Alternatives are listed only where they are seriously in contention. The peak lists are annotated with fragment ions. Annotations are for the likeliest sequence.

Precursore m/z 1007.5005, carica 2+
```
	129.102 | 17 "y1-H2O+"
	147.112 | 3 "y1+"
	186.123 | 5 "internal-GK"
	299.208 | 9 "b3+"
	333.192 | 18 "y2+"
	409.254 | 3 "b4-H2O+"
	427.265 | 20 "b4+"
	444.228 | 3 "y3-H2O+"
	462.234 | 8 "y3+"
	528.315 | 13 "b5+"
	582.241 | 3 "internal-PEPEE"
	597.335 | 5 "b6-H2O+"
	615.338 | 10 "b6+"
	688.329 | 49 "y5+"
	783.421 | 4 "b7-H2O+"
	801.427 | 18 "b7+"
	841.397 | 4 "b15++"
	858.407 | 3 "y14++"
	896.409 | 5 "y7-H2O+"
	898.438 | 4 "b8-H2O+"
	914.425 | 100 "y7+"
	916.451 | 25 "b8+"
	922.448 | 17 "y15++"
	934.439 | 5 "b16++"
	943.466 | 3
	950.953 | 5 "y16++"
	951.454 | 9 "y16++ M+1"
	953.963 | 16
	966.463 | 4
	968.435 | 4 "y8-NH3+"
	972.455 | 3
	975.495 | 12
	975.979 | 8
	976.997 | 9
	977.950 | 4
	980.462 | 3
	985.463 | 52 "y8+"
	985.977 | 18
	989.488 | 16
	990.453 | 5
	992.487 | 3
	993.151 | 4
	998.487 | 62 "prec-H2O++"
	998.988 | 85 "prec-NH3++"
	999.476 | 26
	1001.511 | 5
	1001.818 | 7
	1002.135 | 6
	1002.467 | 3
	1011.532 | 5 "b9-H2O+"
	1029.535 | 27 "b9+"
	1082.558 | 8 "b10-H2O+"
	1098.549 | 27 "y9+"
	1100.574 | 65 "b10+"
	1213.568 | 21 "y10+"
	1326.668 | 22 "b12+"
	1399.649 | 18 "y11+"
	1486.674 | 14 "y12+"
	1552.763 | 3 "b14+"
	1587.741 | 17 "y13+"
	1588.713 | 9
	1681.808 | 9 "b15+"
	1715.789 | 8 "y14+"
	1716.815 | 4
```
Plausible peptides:
1. LGKQTSWDLAPEPEEWK	0.99
Modified residues: none; Monoisotopic mass: 2012.9844 Da; Stretches of unproven order: P11-E12, P13-E14

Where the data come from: The sample: run type: standard. Note that fragmentation was by HCD. The sample consists of synthetic peptides.